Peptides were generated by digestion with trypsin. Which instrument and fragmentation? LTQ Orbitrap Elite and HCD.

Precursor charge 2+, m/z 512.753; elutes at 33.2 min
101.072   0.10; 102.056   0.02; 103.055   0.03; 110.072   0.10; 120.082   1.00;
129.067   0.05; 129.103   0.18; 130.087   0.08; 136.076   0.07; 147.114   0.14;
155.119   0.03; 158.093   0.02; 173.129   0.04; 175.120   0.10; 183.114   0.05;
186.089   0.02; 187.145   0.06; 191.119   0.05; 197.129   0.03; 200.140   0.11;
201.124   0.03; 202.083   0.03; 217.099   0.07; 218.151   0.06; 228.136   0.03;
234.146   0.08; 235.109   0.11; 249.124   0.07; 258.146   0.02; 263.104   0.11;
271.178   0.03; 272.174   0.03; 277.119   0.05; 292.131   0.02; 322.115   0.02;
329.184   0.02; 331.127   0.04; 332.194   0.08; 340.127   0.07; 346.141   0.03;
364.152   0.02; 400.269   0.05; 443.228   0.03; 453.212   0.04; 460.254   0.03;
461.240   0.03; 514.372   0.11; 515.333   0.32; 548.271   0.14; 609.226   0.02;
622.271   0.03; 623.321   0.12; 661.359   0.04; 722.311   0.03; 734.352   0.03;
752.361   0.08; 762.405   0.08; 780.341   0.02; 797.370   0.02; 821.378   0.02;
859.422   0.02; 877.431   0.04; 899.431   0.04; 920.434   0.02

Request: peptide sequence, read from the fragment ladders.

The precursor sits at m/z 512.753 with charge 2+, so the neutral mass is 1023.491 Da.

y ions, from the C-terminus, starting at water plus a proton (19.018):
y1 147.114: +128.096 = K
y2 218.151: +71.037 = A
y4 461.240: +243.089 = possibly D + Q, or E + N, or G + W
y5 548.271: +87.031 = S
y6 661.359: +113.088 = L/I
y7 762.405: +101.046 = T
y8 877.431: +115.026 = D
From the final y ion to the whole peptide (MH+): 147.07 = F

For the b series, read from the N-terminus and start from a proton (1.007):
b2 263.104: +262.097 = possibly D + F, or M + M
b3 364.152: +101.048 = T

What the steps support is FDTLS<gap 243.089>AK; they leave the rest open. Read L as L or I.

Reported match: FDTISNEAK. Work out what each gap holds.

NE weighs 243.086, for the gap of 243.089.
Peptide mass: 1023.487 Da (calculated).

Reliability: almost certain, 99%
Fragment matches:
ion	m/z
y1	147.114
y2	218.151
y4	461.240
y5	548.271
y6	661.359
y7	762.405
y8	877.431
b2	263.104
b3	364.152
y1-18	129.103
y1-17	130.087
y2-18	200.140
y2-17	201.124
y3-18	329.184
y4-18	443.228
y8-18	859.422
b3-18	346.141
a2	235.109
int(SN)	202.083
int(SNE)	331.127
imm(E)	102.056
imm(F)	120.082